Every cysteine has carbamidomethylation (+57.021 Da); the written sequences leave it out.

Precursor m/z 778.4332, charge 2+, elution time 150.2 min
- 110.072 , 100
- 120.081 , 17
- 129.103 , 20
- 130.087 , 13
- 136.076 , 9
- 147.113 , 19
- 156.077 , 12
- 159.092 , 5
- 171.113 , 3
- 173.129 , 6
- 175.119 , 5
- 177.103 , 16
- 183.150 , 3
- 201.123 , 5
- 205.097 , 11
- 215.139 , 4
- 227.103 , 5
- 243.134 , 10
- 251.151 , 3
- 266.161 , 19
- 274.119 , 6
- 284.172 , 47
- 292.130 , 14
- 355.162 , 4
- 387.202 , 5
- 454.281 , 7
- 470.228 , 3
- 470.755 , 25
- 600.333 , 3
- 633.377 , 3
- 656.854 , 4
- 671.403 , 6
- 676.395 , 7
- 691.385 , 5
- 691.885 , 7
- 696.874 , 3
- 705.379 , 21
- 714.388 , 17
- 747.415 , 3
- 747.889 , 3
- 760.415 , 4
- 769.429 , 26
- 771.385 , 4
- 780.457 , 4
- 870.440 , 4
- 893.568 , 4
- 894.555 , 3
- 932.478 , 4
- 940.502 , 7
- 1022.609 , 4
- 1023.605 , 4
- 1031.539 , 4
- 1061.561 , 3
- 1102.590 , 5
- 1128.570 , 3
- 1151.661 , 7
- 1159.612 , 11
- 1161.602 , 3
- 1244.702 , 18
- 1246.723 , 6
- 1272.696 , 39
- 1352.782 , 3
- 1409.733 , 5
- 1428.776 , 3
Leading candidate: GFSLEELRVAGIHK, 0.99
Precursor mass error: +0.0 ppm | Share of listed intensity explained: 74% | Bond coverage: 11 of 13 | Protein: Large ribosomal subunit protein eL13 (RPL13, P26373) | Position in protein: 75-88 | Observed mass: 1554.852 Da | Order not shown by the fragments: G1-F2, L7-R8
Fragment ions:
147.113  y1
284.172  y2
454.281  y4
893.568  y8
1022.609  y9
1151.661  y10
676.395  y12^2+
205.097  b2
292.130  b3
932.478  b8
1031.539  b9
1102.590  b10
1159.612  b11
1272.696  b12
705.379  b13^2+
129.103  y1-18
130.087  y1-17
266.161  y2-18
1246.723  y11-18
274.119  b3-18
387.202  b4-18
696.874  b13-17^2+
177.103  a2
1244.702  a12
769.429  precursor-18^2+
171.113  int. VA
173.129  int. SL-28
201.123  int. SL
215.139  int. LE-28
243.134  int. LE
251.151  int. IH
110.072  immonium H
120.081  immonium F
1023.605  y9 13C

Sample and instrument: Taxonomy: Homo sapiens. Experimental condition: material: cells; extract: HLA class I bound peptides (immunoprecipitation); fraction: SCX fraction 3. The method of fragmentation was HCD.